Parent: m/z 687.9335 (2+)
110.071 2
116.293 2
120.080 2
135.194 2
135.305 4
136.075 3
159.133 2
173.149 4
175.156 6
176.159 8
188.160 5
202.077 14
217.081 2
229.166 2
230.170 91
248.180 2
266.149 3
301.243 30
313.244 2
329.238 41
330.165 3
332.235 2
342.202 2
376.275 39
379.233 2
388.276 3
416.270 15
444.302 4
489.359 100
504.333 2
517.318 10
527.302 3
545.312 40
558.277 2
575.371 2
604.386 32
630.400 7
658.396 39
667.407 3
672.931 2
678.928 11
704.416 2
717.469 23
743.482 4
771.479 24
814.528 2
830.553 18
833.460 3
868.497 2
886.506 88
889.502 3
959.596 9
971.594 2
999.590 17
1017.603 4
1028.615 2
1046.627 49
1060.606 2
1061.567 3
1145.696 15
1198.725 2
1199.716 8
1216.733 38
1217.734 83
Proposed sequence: (+229.16)-VSELIDLK(+229.16)
Estimated probability: 0.99
Precursor error: -0.8 ppm | Explained intensity: 74% | Cleavages seen: 7 of 7 | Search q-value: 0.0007 | Observed mass: 1373.852 Da
Fragment ions: 376.275 = y1, 489.359 = y2, 604.386 = y3, 717.469 = y4, 830.553 = y5, 959.596 = y6, 1046.627 = y7, 329.238 = b1, 416.270 = b2, 545.312 = b3, 658.396 = b4, 771.479 = b5, 886.506 = b6, 999.590 = b7, 1028.615 = y7-H2O, 527.302 = b3-H2O, 868.497 = b6-H2O, 301.243 = a1, 388.276 = a2, 517.318 = a3, 630.400 = a4, 743.482 = a5, 971.594 = a7, 678.928 = prec-H2O++, 217.081 = internal SE, 330.165 = internal SEL, 342.202 = internal LID, 230.170 = tag ion
Further peaks fit a co-eluting peptide: (+229.16)-TIPYEIDVINTAQK(+229.16) (3+), giving 444.302 = b2, 504.333 = y2, 575.371 = y3, 704.416 = b4, 833.460 = b5, 1061.567 = b7

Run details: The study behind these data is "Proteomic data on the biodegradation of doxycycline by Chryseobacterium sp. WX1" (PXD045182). The sample originates from Chryseobacterium sp. P567. The sample: strain: WX1; material: cells; time: 24 h; medium: doxycycline degradation medium. The digesting enzyme was trypsin. Note that the data were acquired on Orbitrap Exploris 480 with HCD fragmentation.